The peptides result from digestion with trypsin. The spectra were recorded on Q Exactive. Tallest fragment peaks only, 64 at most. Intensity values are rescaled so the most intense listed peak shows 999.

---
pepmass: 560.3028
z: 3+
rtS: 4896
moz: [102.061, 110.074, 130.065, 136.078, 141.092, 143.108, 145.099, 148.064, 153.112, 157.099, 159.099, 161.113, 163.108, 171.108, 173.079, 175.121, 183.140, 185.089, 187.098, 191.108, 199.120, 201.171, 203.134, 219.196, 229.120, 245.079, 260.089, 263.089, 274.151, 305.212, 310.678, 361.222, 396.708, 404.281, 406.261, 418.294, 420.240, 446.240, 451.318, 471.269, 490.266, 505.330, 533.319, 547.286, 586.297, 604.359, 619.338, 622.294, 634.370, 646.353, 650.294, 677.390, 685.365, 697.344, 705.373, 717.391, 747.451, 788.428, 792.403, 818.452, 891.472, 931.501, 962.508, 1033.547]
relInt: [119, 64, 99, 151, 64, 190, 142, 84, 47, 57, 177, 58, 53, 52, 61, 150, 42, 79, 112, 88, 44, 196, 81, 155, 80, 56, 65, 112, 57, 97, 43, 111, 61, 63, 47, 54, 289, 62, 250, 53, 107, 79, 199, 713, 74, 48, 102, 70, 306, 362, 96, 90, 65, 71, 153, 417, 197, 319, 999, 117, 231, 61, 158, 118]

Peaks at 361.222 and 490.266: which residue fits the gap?
Delta = 129.044; match: glutamate (E) (residue mass 129.043).

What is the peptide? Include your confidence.
[iTRAQ8plex]-DVSGEVAAVGESVR (secure, 99%)

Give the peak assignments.
157.099: int. VG, 175.121: y1+, 229.120: int. EV, 305.212: whole tag, 361.222: y3+, 420.240: b1+, 490.266: y4+, 547.286: y5+, 646.353: y6+, 717.391: y7+, 788.428: y8+, 792.403: b5+, 891.472: b6+, 962.508: b7+, 1033.547: b8+

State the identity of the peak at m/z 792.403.
At m/z 792.403: b5+, corresponding to the first 5 residues (DVSGE), charge 1+.

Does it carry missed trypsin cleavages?
It has none.